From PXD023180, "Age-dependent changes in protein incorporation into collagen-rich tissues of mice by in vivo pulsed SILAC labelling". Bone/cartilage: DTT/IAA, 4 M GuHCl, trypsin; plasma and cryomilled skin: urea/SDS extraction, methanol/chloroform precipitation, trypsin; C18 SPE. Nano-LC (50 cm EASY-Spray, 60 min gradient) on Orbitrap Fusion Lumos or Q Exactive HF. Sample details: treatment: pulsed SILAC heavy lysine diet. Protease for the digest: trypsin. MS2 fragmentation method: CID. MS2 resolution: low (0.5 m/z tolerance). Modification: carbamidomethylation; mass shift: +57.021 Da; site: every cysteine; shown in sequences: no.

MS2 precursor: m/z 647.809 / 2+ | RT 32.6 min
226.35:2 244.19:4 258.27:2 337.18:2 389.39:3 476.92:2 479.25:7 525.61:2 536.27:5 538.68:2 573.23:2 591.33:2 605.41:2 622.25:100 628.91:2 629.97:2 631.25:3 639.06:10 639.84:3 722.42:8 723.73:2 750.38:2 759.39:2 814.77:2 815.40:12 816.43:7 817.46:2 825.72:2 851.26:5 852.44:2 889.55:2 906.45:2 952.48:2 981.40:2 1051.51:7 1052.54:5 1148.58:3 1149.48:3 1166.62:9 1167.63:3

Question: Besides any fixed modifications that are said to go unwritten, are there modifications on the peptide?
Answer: No, none.

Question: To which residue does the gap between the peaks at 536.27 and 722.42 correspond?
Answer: A gap of 186.15 fits tryptophan (W), residue mass 186.08.

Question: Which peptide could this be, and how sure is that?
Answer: KDAEEWFNQK (near certain)

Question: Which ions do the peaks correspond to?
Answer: 244.19 b2; 258.27 y2-NH3; 389.39 y3; 536.27 y4; 573.23 b5; 639.06 parent-H2O 2+; 722.42 y5; 759.39 b6; 906.45 b7; 1051.51 y8; 1052.54 y8 M+1; 1166.62 y9; 1167.63 y9 M+1

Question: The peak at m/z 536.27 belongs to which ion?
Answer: Identity of m/z 536.27: y4 - the last 4 residues (FNQK), charge 1+.

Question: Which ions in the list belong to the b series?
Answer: b2, b5, b6 and b7.

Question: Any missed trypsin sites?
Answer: 1 skipped, after K1.

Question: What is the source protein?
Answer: Keratin, type I cytoskeletal 10 (Krt10, P02535), residues 332 to 341.